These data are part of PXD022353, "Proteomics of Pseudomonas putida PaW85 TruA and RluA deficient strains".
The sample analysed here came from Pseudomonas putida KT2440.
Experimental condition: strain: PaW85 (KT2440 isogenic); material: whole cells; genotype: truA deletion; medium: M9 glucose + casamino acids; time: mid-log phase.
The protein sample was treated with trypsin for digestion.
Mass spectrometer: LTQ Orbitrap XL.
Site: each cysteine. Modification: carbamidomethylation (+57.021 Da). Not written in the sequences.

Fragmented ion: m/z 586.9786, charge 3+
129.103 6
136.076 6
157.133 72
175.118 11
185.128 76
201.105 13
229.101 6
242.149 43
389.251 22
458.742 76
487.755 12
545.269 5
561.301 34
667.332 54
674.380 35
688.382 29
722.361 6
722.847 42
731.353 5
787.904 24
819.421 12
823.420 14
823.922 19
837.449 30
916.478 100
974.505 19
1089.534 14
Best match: LALQMIDHYLGDTLR
How sure: about even
Other possibilities: IALQMIDHYLGDTLR - about even
Annotation (first sequence):
imm Y	136.076
a(2)	157.133
y(1)	175.118
b(2)	185.128
int(LQ)	242.149
y(3)	389.251
y(8)²⁺	487.755
y(9)²⁺	545.269
y(5)	561.301
y(11)²⁺	667.332
y(6)	674.380
y(12)-H2O²⁺	722.361
y(12)-NH3²⁺	722.847
y(12)²⁺	731.353
y(13)²⁺	787.904
y(14)²⁺	823.420
y(14)²⁺ isotope	823.922
y(7)	837.449
y(8)	974.505
y(9)	1089.534